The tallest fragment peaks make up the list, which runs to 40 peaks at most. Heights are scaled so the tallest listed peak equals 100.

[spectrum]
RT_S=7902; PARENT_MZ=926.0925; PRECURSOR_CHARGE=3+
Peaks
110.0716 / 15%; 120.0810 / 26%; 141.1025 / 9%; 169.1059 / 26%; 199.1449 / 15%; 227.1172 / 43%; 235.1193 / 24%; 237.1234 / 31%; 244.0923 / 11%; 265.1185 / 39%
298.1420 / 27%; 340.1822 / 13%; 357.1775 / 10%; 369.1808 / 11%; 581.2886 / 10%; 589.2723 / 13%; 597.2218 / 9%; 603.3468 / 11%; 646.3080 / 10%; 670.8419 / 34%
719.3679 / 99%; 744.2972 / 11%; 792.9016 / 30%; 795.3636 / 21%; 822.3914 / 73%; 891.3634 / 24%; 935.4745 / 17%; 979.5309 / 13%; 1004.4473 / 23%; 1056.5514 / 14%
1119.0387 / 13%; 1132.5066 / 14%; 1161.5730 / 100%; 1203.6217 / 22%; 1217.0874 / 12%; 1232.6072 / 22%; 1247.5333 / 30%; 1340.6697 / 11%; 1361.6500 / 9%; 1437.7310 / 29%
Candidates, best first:
- DQHDTFFLQDPAEAPELPANYMAR, 99%
PTMs: none
Chemical formula: C123H178N32O40S
Order taken from the database: D1-Q2, H3-T5, P11-A12, P15-E16, P18-R24
Peak labels: 822.3914 = y7; 935.4745 = y8; 1161.5730 = y10; 581.2886 = y10^2+; 1232.6072 = y11; 1361.6500 = y12; 244.0923 = b2; 597.2218 = b5; 744.2972 = b6; 891.3634 = b7; 1004.4473 = b8; 1132.5066 = b9; 1247.5333 = b10; 298.1420 = internal PAE; 357.1775 = internal LQD; 110.0716 = imm(H); 120.0810 = imm(F)

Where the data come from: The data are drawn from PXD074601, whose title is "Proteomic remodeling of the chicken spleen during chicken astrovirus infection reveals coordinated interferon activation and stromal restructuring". The sample derives from Gallus gallus. The study asks how chicken astrovirus infection, linked to white chick syndrome, changes the spleen proteome. Twenty-one-day-old specific-pathogen-free White Leghorn chickens were orally infected with the virus or given PBS, and spleens taken 4 days later were compared by label-free quantitative proteomics and integrated with earlier RNA-seq data. Recorded for this sample: strain: specific-pathogen-free White Leghorn; material: spleen; time: 4 days post-infection. Protein digestion was performed with trypsin. Instrument used: Q Exactive.